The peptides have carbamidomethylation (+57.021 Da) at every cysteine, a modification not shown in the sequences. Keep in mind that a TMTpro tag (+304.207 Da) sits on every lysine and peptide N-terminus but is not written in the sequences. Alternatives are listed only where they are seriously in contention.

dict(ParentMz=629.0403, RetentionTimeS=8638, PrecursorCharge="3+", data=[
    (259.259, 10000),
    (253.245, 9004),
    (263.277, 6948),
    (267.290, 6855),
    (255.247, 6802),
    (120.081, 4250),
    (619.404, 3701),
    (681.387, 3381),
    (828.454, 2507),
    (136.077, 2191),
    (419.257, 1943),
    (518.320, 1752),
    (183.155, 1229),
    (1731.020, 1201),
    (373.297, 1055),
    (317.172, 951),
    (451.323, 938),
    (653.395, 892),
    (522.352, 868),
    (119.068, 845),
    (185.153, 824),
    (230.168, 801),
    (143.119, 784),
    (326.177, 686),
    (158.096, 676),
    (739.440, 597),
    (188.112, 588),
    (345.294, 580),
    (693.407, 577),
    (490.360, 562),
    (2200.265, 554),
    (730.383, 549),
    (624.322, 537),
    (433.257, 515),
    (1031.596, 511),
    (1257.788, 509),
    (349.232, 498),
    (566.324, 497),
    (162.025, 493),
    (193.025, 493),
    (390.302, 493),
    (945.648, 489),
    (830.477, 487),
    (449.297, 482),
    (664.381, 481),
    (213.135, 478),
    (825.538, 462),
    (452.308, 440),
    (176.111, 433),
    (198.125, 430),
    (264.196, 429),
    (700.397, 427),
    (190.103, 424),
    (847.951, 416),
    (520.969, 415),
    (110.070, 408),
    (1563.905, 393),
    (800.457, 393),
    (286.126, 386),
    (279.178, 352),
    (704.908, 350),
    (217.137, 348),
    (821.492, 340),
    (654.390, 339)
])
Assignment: NVYFPLDIPAK
Certainty: high
Modifications: only the fixed ones
Formula: C78[13C]14H143N15[15N]4O22
Theoretical neutral mass: 1884.1006 Da
Intensity explained: 26%
Bond coverage: 7 of 10
Observed mass: 1884.099 Da
Order taken from the database: P5-I8
What each peak is:
120.081,imm F
136.077,imm Y
419.257,b(1)
451.323,y(1)
518.320,b(2)
522.352,y(2)
619.404,y(3)
653.395,a(3)
681.387,b(3)
800.457,a(4)
828.454,b(4)

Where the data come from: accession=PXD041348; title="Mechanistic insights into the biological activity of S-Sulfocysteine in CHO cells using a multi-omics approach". Biological source: Cricetulus griseus. Recorded for this sample: run type: fraction series; strain: CHO-K1 GS; material: cells; extract: tryptic peptides, high pH reversed-phase fraction; fraction: fraction 4. The proteins were cleaved with trypsin. For these measurements the instrument was timsTOF Pro.